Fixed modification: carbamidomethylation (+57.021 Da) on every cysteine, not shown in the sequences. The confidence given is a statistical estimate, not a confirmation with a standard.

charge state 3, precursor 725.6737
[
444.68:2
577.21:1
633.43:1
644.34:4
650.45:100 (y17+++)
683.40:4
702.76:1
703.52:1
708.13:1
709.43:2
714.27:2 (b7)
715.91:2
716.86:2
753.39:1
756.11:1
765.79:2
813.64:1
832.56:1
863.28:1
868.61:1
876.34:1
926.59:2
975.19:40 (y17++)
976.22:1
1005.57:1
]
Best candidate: LLPTSSDWEKGESQEDEPK - 0.90
PTMs: none
Elemental formula: C93H143N23O37
Bonds covered: 2 of 18
Protein's organism: Trypanosoma brucei
Residues the ladder does not order: P3-D7, W8-K19

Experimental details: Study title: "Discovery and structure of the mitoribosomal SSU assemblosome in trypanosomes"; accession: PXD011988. Derived from Trypanosoma brucei brucei TREU927. Sample details: strain: TREU927; material: affinity-purified mitoribosomal small subunit assembly intermediate. Proteins were digested with trypsin. The mass spectrometer was LTQ Orbitrap Elite. Expect fragment mass errors of up to 0.5 m/z.